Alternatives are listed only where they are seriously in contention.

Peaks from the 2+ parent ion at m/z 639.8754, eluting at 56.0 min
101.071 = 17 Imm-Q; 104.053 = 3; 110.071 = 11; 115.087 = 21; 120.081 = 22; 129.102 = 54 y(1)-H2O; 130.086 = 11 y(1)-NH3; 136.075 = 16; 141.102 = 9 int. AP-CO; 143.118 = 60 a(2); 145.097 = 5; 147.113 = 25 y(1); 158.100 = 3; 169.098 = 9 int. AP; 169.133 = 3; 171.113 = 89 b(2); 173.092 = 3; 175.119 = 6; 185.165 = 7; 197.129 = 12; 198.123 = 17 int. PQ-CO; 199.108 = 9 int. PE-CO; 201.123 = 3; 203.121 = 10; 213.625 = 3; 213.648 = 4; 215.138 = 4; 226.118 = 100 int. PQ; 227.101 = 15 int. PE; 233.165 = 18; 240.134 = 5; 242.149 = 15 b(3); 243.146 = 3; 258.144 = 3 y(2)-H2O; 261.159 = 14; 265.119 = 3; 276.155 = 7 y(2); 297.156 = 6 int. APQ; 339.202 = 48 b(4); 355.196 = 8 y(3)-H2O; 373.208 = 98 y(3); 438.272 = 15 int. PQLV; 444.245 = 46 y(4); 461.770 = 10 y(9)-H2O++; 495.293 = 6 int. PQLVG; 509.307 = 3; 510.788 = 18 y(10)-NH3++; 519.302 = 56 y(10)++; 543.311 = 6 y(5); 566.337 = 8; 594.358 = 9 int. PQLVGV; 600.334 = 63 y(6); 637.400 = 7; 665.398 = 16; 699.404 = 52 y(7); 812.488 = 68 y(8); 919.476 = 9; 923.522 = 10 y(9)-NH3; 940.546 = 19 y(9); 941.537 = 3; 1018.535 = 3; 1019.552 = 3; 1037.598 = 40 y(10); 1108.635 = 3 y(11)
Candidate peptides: {"GLAPQLVGVAPEK": "99%"}
Precursor mass error: +1.5 ppm
Source protein: EF-hand domain-containing protein (DPMN_031890, A0A9D4RIF1)
Protein positions: 427-439
Protein's organism: Dreissena polymorpha
Precursor neutral mass: 1277.736 Da

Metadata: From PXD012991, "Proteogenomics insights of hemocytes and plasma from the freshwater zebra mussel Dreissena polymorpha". Taxon: Dreissena polymorpha. enzyme=trypsin. Recorded on Q Exactive.